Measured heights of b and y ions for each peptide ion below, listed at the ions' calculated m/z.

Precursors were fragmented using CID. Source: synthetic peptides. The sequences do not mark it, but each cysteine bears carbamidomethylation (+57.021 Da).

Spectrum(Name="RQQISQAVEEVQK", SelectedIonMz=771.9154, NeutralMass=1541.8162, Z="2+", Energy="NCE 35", mz=[275.171, 285.167, 366.200, 374.240, 406.722, 413.226, 456.257, 503.282, 509.264, 520.778, 526.310, 565.806, 585.299, 613.342, 632.325, 634.833, 693.865, 698.863, 731.393, 741.400, 802.430, 812.437, 911.506, 930.489, 1017.521, 1040.548, 1130.605, 1169.591, 1258.664, 1268.659, 1386.722, 1396.718], intensity=[0.12, 0.04, 0.01, 0.22, 0.13, 0.08, 0.16, 0.34, 0.02, 0.23, 0.25, 0.01, 0.26, 0.11, 0.30, 0.10, 0.02, 0.03, 0.17, 0.34, 0.11, 0.45, 0.91, 0.03, 0.13, 0.74, 0.03, 0.88, 0.02, 1.00, 0.04, 0.37], ann=["y2", "b2", "y6++", "y3", "b7++", "b3", "b8++", "y4", "y9++", "b9++", "b4", "y10++", "b10++", "b5", "y5", "b11++", "y12++", "b12++", "y6", "b6", "y7", "b7", "b8", "y8", "y9", "b9", "y10", "b10", "y11", "b11", "y12", "b12"])

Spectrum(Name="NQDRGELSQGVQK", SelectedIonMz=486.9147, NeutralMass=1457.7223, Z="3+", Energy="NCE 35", mz=[147.113, 216.134, 243.109, 275.171, 280.164, 286.133, 323.680, 350.654, 358.136, 374.240, 380.222, 407.196, 431.261, 444.743, 450.712, 473.254, 514.741, 543.252, 551.304, 559.320, 571.258, 592.786, 608.818, 646.352, 656.816, 672.847, 700.301, 759.436, 813.385, 900.417, 945.500, 1028.476, 1085.497], intensity=[0.03, 0.02, 0.10, 0.03, 0.01, 0.01, 0.14, 0.10, 0.01, 0.02, 0.11, 0.13, 0.24, 0.01, 0.09, 0.01, 0.08, 0.05, 0.02, 0.17, 0.01, 0.07, 1.00, 0.30, 0.15, 0.08, 0.11, 0.07, 0.06, 0.01, 0.01, 0.01, 0.01], ann=["y1", "y4++", "b2", "y2", "y5++", "b5++", "y6++", "b6++", "b3", "y3", "y7++", "b7++", "y4", "y8++", "b8++", "y9++", "b9++", "b10++", "y10++", "y5", "b5", "b11++", "y11++", "y6", "b12++", "y12++", "b6", "y7", "b7", "b8", "y9", "b9", "b10"])

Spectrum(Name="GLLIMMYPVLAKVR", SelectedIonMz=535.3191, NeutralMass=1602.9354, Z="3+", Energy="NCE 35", mz=[171.113, 175.119, 237.163, 274.187, 284.197, 293.705, 343.240, 391.766, 397.281, 402.282, 473.298, 473.319, 528.321, 538.818, 586.404, 604.338, 659.362, 660.880, 665.885, 685.472, 715.419, 717.422, 773.964, 782.525, 822.425, 919.478, 945.588, 1018.546, 1076.629], intensity=[0.03, 0.01, 0.01, 0.01, 0.22, 0.01, 0.01, 0.09, 0.17, 0.01, 0.32, 0.32, 0.01, 0.01, 0.04, 1.00, 0.07, 0.65, 0.01, 0.01, 0.01, 0.81, 0.01, 0.04, 0.01, 0.01, 0.01, 0.01, 0.01], ann=["b2", "y1", "y4++", "y2", "b3", "y5++", "y6++", "y7++", "b4", "y3", "y8++", "y4", "b5", "y9++", "y5", "y10++", "b6", "y11++", "b12++", "y6", "b13++", "y12++", "y13++", "y7", "b7", "b8", "y8", "b9", "y9"])

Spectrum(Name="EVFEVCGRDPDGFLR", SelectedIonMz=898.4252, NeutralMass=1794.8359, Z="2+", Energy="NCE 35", mz=[288.203, 376.187, 410.203, 435.271, 488.254, 489.229, 492.293, 505.229, 516.765, 595.269, 596.780, 604.298, 607.320, 646.314, 704.373, 710.836, 754.827, 764.328, 784.370, 811.369, 819.400, 821.350, 833.904, 975.501, 977.451, 1032.522, 1092.478, 1189.531, 1192.553, 1291.621, 1304.558, 1361.579, 1420.664, 1508.647, 1567.732, 1621.732, 1666.801], intensity=[0.01, 0.01, 0.01, 0.01, 0.01, 0.01, 0.42, 0.01, 0.01, 0.01, 0.01, 0.01, 0.01, 0.07, 0.87, 0.01, 0.01, 0.01, 0.01, 0.01, 0.02, 0.01, 0.06, 0.01, 0.03, 0.01, 1.00, 0.01, 0.01, 0.01, 0.44, 0.01, 0.01, 0.01, 0.01, 0.03, 0.01], ann=["y2", "b3", "y7++", "y3", "y8++", "b8++", "y4", "b4", "y9++", "b10++", "y10++", "b5", "y5", "y11++", "y6", "y12++", "b13++", "b6", "y13++", "b14++", "y7", "b7", "y14++", "y8", "b8", "y9", "b9", "b10", "y10", "y11", "b11", "b12", "y12", "b13", "y13", "b14", "y14"])